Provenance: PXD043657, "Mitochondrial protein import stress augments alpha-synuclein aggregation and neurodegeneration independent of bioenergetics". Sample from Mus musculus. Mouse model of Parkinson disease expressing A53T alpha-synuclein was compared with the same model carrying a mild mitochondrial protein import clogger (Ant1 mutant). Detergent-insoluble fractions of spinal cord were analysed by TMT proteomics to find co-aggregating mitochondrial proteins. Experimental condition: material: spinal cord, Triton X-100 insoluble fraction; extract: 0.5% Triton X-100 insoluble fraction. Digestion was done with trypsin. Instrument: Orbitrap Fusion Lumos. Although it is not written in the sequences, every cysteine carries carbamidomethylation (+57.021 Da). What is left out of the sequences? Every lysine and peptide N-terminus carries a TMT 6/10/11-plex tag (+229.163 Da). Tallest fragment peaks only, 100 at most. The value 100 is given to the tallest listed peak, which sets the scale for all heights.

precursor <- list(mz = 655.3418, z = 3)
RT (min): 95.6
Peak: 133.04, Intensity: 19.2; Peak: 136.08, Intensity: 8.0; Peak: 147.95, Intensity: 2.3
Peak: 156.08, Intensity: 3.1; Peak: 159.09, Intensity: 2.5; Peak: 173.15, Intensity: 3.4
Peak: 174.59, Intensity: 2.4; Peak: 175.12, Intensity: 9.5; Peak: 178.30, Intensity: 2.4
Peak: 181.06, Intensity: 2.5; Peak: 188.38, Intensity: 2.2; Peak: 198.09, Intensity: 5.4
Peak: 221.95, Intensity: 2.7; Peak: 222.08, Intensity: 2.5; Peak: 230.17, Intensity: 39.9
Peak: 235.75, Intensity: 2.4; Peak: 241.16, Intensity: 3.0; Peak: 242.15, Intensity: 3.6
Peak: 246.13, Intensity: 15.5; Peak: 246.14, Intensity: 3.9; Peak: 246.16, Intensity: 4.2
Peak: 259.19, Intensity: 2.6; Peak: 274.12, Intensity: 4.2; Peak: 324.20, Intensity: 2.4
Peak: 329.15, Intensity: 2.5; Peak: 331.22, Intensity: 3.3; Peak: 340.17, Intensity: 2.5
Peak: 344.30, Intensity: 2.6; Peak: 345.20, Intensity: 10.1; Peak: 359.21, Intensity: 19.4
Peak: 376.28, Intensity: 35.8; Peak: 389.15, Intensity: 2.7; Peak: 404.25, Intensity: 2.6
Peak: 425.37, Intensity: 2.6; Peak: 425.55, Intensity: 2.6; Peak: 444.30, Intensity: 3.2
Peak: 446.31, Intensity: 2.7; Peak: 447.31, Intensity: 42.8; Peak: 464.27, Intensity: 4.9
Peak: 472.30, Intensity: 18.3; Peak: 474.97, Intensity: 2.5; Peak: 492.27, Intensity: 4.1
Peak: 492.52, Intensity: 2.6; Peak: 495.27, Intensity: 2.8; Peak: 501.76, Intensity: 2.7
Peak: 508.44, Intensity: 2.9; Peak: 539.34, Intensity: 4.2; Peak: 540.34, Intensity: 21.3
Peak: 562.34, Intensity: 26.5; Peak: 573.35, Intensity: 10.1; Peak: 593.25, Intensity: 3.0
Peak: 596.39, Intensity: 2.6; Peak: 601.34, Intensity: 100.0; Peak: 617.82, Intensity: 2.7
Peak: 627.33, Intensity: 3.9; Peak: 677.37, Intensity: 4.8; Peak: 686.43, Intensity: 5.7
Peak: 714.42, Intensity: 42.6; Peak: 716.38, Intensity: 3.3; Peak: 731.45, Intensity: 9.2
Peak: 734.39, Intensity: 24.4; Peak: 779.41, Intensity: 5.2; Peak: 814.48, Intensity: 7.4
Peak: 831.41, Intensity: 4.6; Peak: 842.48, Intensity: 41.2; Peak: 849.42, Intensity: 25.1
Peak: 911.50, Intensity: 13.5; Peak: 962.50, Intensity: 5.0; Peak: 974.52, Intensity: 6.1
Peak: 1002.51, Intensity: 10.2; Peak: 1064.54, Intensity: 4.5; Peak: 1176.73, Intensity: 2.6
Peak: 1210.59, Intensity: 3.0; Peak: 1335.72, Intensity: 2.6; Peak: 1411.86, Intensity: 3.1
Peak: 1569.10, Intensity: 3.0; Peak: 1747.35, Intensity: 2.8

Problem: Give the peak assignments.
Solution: 376.28 y1+ +K | 447.31 y2+ +A | 562.34 y3+ +D | 677.37 y4+ +D | 734.39 y5+ +G | 849.42 y6+ +D | 962.50 y7+ +L | 359.21 b1+ +E | 472.30 b2+ +L | 601.34 b3+ +E | 714.42 b4+ +L | 842.48 b5+ +Q | 1002.51 b6+ +C | 716.38 y5-H2O+ | 831.41 y6-H2O+ | 331.22 a1+ | 444.30 a2+ | 573.35 a3+ | 686.43 a4+ | 814.48 a5+ | 974.52 a6+ | 242.15 int(LQ) | 246.13 int(CL-CO) | 274.12 int(CL) | 389.15 int(CLD) | 133.04 immonium C(cam) | 230.17 tag ion

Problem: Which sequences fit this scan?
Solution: ELELQCLDGDDAK
Confidence: 99%
Alternatives: n/a